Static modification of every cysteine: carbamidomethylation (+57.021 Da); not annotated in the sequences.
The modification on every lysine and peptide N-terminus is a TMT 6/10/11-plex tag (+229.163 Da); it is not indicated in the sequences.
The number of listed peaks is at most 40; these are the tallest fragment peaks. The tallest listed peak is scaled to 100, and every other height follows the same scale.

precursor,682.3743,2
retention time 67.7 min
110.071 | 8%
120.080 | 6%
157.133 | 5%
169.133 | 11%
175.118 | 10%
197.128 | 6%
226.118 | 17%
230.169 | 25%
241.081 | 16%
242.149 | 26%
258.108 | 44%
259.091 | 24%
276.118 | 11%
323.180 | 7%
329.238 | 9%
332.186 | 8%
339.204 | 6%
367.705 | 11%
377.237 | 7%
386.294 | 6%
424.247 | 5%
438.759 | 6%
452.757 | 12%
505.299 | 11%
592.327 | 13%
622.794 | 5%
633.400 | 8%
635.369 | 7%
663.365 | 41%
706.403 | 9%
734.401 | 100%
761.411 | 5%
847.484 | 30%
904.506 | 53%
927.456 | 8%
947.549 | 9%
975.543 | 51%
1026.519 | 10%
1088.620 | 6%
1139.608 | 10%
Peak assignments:
120.080: immonium F
230.169: tag ion
242.149: int(LQ)
258.108: y2-H2O
259.091: y2-NH3
276.118: y2
377.237: b1
505.299: b2
592.327: b3
635.369: a4
663.365: b4
706.403: a5
734.401: b5
847.484: b6
904.506: b7
947.549: a8
975.543: b8
1088.620: b9
Best candidate: FQSAAIGALQE
P(correct): 99%
Chemical formula: C58[13C]4H99N14[15N]O19
Monoisotopic mass: 1362.7346 Da
Intensity explained: 71%
Cleavages seen: 9 of 10
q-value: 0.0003
Neutral mass: 1362.734 Da
Specificity: one end was not made by the enzyme

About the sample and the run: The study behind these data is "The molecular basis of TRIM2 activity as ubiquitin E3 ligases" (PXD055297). The study's record names Homo sapiens and Mus musculus. Recorded for this sample: method: TMT isobaric labelling, high pH reversed-phase fractionation, nanoLC-MS/MS DDA; fraction: fraction 11. Enzyme: trypsin. Fragmentation = HCD.